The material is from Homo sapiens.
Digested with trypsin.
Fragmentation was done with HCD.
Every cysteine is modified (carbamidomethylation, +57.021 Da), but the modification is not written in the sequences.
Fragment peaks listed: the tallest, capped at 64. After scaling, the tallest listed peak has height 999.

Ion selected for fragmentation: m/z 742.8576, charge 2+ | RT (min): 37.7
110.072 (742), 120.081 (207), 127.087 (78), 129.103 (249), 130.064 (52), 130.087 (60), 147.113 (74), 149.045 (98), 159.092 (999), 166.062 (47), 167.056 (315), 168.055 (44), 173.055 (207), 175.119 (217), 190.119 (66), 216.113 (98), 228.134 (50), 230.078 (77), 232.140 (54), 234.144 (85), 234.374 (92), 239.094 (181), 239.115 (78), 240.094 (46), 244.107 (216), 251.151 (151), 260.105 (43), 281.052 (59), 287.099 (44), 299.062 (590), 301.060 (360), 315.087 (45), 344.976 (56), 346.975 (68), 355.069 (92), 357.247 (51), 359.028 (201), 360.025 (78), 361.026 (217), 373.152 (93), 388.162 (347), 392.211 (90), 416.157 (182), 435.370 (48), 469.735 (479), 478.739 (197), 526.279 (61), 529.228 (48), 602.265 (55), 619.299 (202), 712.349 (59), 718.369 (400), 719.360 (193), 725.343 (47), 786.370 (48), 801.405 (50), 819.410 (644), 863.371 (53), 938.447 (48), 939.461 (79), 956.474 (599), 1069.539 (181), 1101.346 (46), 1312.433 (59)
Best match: (carb)-EGWIHTVCINGR
Certainty: 99%
Calculated monoisotopic mass: 1483.6990 Da
Protein's organism: Homo sapiens
Order taken from the database: C8-N10
Fragment annotation:
- 175.12: y1 +R
- 232.14: y2 +G
- 619.30: y5 +CIN
- 718.37: y6 +V
- 819.41: y7 +T
- 956.47: y8 +H
- 478.74: y8^2
- 173.06: b1 +(carb)-E
- 230.08: b2 +G
- 416.16: b3 +W
- 602.27: y5-17
- 801.41: y7-18
- 469.74: y8-18^2
- 526.28: y9-18^2
- 388.16: a3
- 216.11: internal GW-28
- 228.13: internal IN
- 239.12: internal HT
- 244.11: internal GW
- 251.15: internal IH
- 260.11: internal VC
- 110.07: imm. H
- 159.09: imm. W